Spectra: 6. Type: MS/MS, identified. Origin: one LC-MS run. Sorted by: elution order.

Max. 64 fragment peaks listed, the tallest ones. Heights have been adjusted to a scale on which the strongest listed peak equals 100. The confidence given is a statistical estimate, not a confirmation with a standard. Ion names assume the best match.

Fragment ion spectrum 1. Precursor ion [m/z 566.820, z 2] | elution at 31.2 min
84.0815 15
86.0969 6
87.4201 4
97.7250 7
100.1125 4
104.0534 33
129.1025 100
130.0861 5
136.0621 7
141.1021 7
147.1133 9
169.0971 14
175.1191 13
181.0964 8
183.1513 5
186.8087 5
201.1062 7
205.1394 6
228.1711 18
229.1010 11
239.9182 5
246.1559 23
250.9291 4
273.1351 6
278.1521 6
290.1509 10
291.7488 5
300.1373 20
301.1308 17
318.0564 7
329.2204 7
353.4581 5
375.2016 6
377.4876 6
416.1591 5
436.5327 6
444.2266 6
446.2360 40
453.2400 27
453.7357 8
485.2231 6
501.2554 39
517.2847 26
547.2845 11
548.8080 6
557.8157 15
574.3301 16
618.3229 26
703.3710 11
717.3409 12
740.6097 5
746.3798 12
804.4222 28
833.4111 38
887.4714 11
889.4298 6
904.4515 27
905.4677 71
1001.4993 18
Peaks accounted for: 175.1191 is y1 +R; 246.1559 is y2 +A; 375.2016 is y3 +E; 446.2360 is y4 +A; 574.3301 is y5 +K; 703.3710 is y6 +E; 804.4222 is y7 +T; 905.4677 is y8 +T; 453.2400 is y8++; 517.2847 is y9++ +K; 228.1711 is b2 +VK; 329.2204 is b3 +T; 557.8157 is precursor-H2O++; 84.0815 is immonium K-NH3
Possible sequences:
- VKTTEKAEAR	99%
Theoretical neutral mass: 1131.6248 Da | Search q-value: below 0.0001 | Order not fixed by the main ion series: none
Likely co-fragmented peptide: MPASQATPSSR, charge 2, m/z 566.77; its peaks: 229.1010 is b2; 300.1373 is b3; 547.2845 is y5; 618.3229 is y6; 746.3798 is y7; 833.4111 is y8; 904.4515 is y9; 1001.4993 is y10

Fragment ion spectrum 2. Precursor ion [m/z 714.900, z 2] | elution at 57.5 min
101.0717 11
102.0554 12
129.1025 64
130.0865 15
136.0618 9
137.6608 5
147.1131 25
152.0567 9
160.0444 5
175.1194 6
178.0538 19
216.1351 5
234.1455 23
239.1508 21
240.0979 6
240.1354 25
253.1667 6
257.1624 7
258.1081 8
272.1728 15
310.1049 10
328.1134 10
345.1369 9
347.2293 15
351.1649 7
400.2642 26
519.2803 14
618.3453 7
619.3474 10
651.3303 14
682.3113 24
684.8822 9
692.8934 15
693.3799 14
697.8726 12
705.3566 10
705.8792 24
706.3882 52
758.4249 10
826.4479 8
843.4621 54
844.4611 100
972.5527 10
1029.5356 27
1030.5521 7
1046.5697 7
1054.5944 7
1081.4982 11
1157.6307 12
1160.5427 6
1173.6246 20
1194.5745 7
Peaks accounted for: 175.1194 is y1 +R; 272.1728 is y2 +P; 400.2642 is y3 +K; 758.4249 is y7; 1173.6246 is y11; 1029.5356 is b10; 1157.6307 is b11 +K; 239.1508 is b2-NH3; 706.3882 is precursor-NH3++; 102.0554 is immonium E
Possible sequences:
- VRTNLSGTAEKPR	90%
Theoretical neutral mass: 1427.7845 Da | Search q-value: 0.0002 | Order not fixed by the main ion series: V1-R2, T3-S6, G7-E10

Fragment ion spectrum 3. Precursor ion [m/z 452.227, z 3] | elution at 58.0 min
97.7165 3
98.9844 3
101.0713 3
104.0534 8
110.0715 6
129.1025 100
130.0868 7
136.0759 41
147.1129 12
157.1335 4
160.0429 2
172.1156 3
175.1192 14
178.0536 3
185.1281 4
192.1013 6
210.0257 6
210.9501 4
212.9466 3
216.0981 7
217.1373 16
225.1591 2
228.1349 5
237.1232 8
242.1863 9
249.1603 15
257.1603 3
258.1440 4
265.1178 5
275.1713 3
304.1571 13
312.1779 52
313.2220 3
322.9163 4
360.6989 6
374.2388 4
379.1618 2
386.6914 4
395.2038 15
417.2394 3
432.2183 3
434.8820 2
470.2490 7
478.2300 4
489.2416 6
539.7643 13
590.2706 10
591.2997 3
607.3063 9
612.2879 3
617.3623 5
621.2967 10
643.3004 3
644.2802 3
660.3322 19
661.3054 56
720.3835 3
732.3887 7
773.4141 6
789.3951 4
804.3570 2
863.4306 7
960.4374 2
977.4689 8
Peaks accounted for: 147.1129 is y1 +K; 275.1713 is y2 +Q; 374.2388 is y3 +V; 617.3623 is y5 +KD; 732.3887 is y6 +D; 863.4306 is y7 +M; 432.2183 is y7++; 977.4689 is y8 +N; 489.2416 is y8++; 539.7643 is y9++ +T; 621.2967 is y10++ +Y; 129.1025 is y1-H2O; 130.0868 is y1-NH3; 257.1603 is y2-H2O; 258.1440 is y2-NH3; 960.4374 is y8-NH3; 612.2879 is y10-H2O++; 249.1603 is a2; 379.1618 is internal-YTN; 101.0713 is immonium Q; 104.0534 is immonium M; 136.0759 is immonium Y
Possible sequences:
- IYTNMDKDVQK	99%
Theoretical neutral mass: 1353.6599 Da | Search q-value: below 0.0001 | Order not fixed by the main ion series: K7-D8

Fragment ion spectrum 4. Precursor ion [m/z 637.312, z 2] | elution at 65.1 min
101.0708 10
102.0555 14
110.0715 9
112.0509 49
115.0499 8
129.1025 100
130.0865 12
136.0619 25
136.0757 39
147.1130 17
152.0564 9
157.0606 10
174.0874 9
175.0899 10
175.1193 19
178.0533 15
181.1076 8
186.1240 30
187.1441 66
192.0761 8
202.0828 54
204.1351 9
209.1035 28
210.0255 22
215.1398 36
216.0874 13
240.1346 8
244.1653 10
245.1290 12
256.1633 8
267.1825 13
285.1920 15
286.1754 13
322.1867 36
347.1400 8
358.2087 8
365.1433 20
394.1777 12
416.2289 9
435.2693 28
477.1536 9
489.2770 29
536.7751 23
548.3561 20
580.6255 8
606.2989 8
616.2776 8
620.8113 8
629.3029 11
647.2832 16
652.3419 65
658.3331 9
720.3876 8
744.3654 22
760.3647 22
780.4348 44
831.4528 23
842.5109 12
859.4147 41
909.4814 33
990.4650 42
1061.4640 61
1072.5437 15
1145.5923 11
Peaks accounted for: 175.1193 is y1 +R; 489.2770 is y4 +SQV; 652.3419 is y5 +Y; 780.4348 is y6 +K; 909.4814 is y7 +E; 1072.5437 is y8 +Y; 536.7751 is y8++; 202.0828 is b2 +SN; 365.1433 is b3 +Y; 347.1400 is b3-H2O; 174.0874 is a2; 101.0708 is immonium Q; 102.0555 is immonium E; 136.0757 is immonium Y
Possible sequences:
- SNYEKYSQVR	99%
Theoretical neutral mass: 1272.6099 Da | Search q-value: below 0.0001 | Order not fixed by the main ion series: S1-N2, S7-V9

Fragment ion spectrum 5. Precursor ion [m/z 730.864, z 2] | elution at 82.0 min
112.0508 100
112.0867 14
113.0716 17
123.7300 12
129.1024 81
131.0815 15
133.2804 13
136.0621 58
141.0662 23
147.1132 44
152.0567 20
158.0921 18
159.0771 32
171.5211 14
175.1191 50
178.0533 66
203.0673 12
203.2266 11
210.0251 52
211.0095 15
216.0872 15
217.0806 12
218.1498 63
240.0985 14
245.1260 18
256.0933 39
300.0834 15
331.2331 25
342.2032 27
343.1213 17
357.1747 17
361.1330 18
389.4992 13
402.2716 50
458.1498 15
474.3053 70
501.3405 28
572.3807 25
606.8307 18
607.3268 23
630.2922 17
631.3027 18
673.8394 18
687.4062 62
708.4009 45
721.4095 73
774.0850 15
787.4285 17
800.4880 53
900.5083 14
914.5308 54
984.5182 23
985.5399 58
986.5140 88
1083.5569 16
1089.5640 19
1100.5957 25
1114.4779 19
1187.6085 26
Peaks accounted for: 147.1132 is y1 +K; 218.1498 is y2 +A; 331.2331 is y3 +I; 402.2716 is y4 +A; 501.3405 is y5 +V; 572.3807 is y6 +A; 687.4062 is y7 +D; 800.4880 is y8 +L; 914.5308 is y9 +N; 1100.5957 is y11 +DA; 159.0771 is b2 +GT; 361.1330 is b4 +DS; 129.1024 is y1-H2O; 141.0662 is b2-H2O; 256.0933 is b3-H2O; 343.1213 is b4-H2O; 458.1498 is b5-H2O; 131.0815 is a2; 357.1747 is internal-DAVA
Possible sequences:
- GTDSDANLDAVAIAK	99%
Theoretical neutral mass: 1459.7155 Da | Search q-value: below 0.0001 | Order not fixed by the main ion series: G1-T2, D3-S4, D5-A6

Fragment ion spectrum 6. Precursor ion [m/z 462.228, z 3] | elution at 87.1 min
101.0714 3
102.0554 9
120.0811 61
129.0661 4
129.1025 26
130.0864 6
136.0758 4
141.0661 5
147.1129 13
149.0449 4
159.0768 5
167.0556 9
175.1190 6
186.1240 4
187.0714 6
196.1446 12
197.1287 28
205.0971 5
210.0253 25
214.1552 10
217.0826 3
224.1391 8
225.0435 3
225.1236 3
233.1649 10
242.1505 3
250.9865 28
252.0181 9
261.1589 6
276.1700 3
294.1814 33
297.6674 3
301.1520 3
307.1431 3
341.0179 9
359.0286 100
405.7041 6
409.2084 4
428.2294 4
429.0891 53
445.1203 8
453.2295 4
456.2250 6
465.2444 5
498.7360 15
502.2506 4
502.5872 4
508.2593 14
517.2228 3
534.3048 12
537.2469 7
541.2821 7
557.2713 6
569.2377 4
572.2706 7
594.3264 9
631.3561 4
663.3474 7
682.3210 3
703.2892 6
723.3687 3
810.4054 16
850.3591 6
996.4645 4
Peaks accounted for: 147.1129 is y1 +K; 294.1814 is y2 +F; 409.2084 is y3 +D; 594.3264 is y5 +GK; 297.6674 is y5++; 723.3687 is y6 +E; 810.4054 is y7 +S; 405.7041 is y7++; 996.4645 is y9 +GE; 498.7360 is y9++; 572.2706 is y10++ +F; 242.1505 is b2 +QL; 129.1025 is y1-H2O; 130.0864 is y1-NH3; 276.1700 is y2-H2O; 224.1391 is b2-H2O; 225.1236 is b2-NH3; 428.2294 is b4-H2O; 557.2713 is b5-H2O; 537.2469 is b10-H2O++; 101.0714 is a1; 214.1552 is a2; 456.2250 is precursor-H2O+++; 301.1520 is internal-GKD; 102.0554 is immonium E; 120.0811 is immonium F
Possible sequences:
- QLFGESEGKDFK	99%
Theoretical neutral mass: 1383.6670 Da | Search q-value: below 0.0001 | Order not fixed by the main ion series: Q1-L2, G4-E5, G8-K9

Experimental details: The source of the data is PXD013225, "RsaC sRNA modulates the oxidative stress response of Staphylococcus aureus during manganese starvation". In terms of species, the sample is from Staphylococcus aureus. Recorded for this sample: material: cytoplasmic proteins; method: label-free nanoLC-MS/MS. The proteins underwent trypsin digestion.